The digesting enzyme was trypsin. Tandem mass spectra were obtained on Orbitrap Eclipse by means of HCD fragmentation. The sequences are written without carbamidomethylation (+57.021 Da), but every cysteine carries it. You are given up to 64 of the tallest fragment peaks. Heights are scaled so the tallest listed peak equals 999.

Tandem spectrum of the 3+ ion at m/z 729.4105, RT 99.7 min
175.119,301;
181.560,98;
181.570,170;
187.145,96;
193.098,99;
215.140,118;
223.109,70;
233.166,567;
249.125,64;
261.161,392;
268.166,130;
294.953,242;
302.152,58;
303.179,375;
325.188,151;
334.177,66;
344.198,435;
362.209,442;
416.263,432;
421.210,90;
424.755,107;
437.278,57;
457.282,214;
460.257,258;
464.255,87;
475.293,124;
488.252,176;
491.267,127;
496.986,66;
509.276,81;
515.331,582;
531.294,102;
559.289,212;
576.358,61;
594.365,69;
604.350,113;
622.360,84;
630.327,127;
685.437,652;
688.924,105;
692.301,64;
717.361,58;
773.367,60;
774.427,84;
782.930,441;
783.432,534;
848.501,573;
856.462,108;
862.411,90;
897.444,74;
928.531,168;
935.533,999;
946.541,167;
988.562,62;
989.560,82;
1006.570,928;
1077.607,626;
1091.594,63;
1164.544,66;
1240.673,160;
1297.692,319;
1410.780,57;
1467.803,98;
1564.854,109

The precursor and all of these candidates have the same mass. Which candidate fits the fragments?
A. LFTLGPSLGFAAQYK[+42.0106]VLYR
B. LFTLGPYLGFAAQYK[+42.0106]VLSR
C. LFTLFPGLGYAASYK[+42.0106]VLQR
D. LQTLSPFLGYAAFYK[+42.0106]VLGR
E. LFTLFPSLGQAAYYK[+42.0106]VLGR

LFTLFPGLGYAASYK[+42.0106]VLQR, labeled C.

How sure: high
Fragment annotation: 175.119 (y1), 187.145 (internal-TL-28), 215.140 (internal-TL), 233.166 (a2), 249.125 (internal-FT), 261.161 (b2), 268.166 (internal-PGL), 302.152 (internal-FPG), 303.179 (y2), 325.188 (internal-PGLG), 334.177 (internal-YK[+42.0106]), 344.198 (b3-18), 362.209 (b3), 416.263 (y3), 421.210 (internal-SYK[+42.0106]), 424.755 (y6^2), 457.282 (b4-18), 475.293 (b4), 488.252 (internal-PGLGY), 509.276 (internal-FTLF), 515.331 (y4), 559.289 (internal-PGLGYA), 594.365 (a5), 604.350 (b5-18), 622.360 (b5), 685.437 (y5), 782.930 (y14^2), 783.432 (y14^2 isotope), 848.501 (y6), 856.462 (y15^2), 928.531 (b9-18), 935.533 (y7), 946.541 (b9), 988.562 (y8-18), 1006.570 (y8), 1077.607 (y9), 1091.594 (b10-18), 1240.673 (y10), 1297.692 (y11), 1410.780 (y12), 1467.803 (y13), 1564.854 (y14)